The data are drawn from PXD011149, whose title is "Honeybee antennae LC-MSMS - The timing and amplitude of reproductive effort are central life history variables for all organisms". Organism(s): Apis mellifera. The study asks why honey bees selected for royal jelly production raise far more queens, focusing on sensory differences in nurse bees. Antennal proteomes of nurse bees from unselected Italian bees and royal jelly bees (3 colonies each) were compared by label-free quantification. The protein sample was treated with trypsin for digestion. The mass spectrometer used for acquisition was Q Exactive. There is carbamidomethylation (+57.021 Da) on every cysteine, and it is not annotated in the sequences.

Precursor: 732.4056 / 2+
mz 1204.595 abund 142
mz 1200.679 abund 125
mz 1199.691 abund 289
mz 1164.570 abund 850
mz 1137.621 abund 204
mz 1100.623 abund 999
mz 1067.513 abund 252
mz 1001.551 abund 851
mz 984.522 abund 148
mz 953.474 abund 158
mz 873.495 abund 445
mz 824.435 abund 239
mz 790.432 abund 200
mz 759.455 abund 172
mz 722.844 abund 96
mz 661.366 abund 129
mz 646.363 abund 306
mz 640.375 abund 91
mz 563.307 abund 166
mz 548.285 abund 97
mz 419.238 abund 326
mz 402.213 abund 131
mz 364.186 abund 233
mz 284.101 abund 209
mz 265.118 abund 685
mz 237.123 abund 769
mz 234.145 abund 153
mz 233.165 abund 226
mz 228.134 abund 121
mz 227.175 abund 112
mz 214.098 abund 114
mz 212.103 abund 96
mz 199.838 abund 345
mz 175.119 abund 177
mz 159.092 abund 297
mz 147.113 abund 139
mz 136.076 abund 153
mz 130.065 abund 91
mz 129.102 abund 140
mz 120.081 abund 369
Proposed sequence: TYVVQNINLPFR
Conf.: 0.99
Modified residues: none
Monoisotopic mass: 1462.7932 Da
Error: +2.3 ppm
Share of listed intensity explained: 57%
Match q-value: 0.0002
Protein: UBX domain-containing protein 4 (408433, A0A7M7TER6)
Taxon: Apis mellifera
Measured neutral mass: 1462.797 Da
Order not fixed by the main ion series: T1-Y2, N8-L9, P10-F11
Interpreted peaks: 120.081 [immonium F]; 136.076 [immonium Y]; 175.119 [y1]; 228.134 [internal VQ]; 237.123 [a2]; 265.118 [b2]; 364.186 [b3]; 402.213 [y3-NH3]; 419.238 [y3]; 646.363 [y5]; 759.455 [y6]; 873.495 [y7]; 984.522 [y8-NH3]; 1001.551 [y8]; 1100.623 [y9]; 1199.691 [y10]
Likely interfering peptide: WNPNEYLMIER, charge 2, m/z 732.85; its peaks: 548.285 [y4]; 661.366 [y5]; 824.435 [y6]; 953.474 [y7]; 1067.513 [y8]; 1164.570 [y9]